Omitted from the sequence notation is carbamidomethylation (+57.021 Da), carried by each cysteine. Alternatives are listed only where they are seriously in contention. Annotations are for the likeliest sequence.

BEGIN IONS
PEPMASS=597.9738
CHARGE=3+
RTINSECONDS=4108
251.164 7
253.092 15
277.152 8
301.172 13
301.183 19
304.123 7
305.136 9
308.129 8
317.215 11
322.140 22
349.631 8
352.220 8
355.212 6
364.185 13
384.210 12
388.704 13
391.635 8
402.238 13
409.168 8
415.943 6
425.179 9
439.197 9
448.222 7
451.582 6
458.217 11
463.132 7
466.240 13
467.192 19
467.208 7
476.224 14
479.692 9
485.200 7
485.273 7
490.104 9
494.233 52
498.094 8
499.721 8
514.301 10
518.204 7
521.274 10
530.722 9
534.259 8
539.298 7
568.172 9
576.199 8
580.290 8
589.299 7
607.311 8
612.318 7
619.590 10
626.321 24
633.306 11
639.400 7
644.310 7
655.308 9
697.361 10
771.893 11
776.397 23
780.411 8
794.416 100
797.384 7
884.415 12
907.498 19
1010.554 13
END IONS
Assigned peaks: y3+ +PGK at 301.183; y4+ +T at 402.238; y5+ +H at 539.298; y6+ +S at 626.321; y7+ +A at 697.361; y8+ +P at 794.416; y9+ +L at 907.498; b3+ +SFS at 322.140; b4+ +Y at 485.200; y5-H2O+ at 521.274; y8-H2O+ at 776.397; y8-H2O++ at 388.704; y11-NH3++ at 589.299; b3-H2O+ at 304.123; b4-H2O+ at 467.192; internal SYI at 364.185; internal PASHT at 494.233; internal IWTL at 514.301
Sequence: SFSYIWTLPASHTPGK
Probability correct: 0.99
Formula: C85H122N20O23
Theoretical neutral mass: 1790.8992 Da
Precursor error: +0.2 ppm
Share of listed intensity explained: 48%
Order taken from the database: S1-S3, I5-T7, P14-K16

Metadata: Protease: trypsin. The instrument in this experiment was timsTOF Pro.